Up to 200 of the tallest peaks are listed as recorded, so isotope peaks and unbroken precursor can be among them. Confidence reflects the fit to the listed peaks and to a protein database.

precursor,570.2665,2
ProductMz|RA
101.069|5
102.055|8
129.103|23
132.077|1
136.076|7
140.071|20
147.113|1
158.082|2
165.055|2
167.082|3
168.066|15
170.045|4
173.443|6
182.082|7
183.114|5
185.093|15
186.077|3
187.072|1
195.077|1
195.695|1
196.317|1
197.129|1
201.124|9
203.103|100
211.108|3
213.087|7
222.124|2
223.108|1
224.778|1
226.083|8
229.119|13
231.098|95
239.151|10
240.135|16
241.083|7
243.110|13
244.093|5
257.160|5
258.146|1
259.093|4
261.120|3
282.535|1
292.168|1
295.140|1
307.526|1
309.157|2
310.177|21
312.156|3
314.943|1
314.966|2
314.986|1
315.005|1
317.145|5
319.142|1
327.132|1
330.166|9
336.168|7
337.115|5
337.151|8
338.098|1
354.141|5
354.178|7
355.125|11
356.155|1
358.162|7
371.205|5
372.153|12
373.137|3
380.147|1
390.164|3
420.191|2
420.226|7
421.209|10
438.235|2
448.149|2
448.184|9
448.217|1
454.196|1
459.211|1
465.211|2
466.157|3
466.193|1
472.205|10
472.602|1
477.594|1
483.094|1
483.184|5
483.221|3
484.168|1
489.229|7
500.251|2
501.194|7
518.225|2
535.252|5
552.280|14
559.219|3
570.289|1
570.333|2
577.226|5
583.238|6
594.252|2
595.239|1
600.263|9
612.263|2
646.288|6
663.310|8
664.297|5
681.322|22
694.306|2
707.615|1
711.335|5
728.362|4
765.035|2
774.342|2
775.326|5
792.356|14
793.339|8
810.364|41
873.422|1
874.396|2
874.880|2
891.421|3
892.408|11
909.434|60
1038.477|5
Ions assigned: 102.055 imm(E) | 136.076 imm(Y) | 182.082 y1 | 201.124 internal EV-CO | 203.103 a2 | 211.108 internal EV-H2O | 213.087 b2-H2O | 226.083 internal EN-H2O | 229.119 internal EV | 231.098 b2 | 241.083 internal EE-H2O | 243.110 internal NQ | 244.093 internal EN | 257.160 internal QK | 259.093 internal EE | 292.168 y2-H2O | 310.177 y2 | 312.156 b3-H2O | 330.166 b3 | 354.141 internal ENQ-H2O | 355.125 internal EEN-H2O | 358.162 internal EVE | 371.205 internal NQK | 372.153 internal ENQ | 373.137 internal EEN | 420.226 y3-H2O | 421.209 y3-NH3 | 438.235 y3 | 459.211 b4 | 472.205 internal VEEN | 500.251 internal ENQK | 501.194 internal EENQ | 535.252 y4-NH3 | 552.280 y4 | 663.310 y5-H2O | 664.297 y5-NH3 | 681.322 y5 | 792.356 y6-H2O | 793.339 y6-NH3 | 810.364 y6 | 891.421 y7-H2O | 892.408 y7-NH3 | 909.434 y7 | 1038.477 y8
Leading candidate: TEVEENQKY, 99%
Modifications: none; Molecular formula: C48H74N12O20; Precursor error: +3.7 ppm; Backbone bonds with an ion: 8 of 8; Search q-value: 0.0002

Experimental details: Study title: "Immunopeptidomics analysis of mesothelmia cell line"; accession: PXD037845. The sample was sourced from Homo sapiens. The samples were not digested with a protease. Acquired on Orbitrap Fusion.